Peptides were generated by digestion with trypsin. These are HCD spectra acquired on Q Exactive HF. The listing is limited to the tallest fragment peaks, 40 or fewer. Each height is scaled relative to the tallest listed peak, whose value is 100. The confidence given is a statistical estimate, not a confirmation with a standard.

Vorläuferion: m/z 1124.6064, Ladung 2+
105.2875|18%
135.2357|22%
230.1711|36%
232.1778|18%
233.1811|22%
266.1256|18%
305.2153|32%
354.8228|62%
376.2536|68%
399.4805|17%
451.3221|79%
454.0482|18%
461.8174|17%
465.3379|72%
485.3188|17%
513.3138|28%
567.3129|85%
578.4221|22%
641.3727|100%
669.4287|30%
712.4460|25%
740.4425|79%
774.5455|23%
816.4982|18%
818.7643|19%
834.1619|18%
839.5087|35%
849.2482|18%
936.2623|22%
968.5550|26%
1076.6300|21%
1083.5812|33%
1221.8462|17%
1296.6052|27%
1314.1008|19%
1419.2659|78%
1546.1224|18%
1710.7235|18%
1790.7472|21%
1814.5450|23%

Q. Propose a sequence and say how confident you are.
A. (+304.21)-AHQVVEDGYEFFAK(+304.21) (very strong)

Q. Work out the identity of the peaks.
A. cleaved tag 305.2153, b1 376.2536, y1 451.3221, a2 485.3188, b2 513.3138, b3 641.3727, y3 669.4287, a4 712.4460, b4 740.4425, y4 816.4982, b5 839.5087, b6 968.5550, b7 1083.5812

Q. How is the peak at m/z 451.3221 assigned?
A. The peak at m/z 451.3221 is the ion y1, which here means the last residue (K), charge 1+.

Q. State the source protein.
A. Serine/threonine-protein phosphatase PP1-alpha catalytic subunit (Ppp1ca, P62137), residues 247 to 260; it is shared, with other genes numbering 2.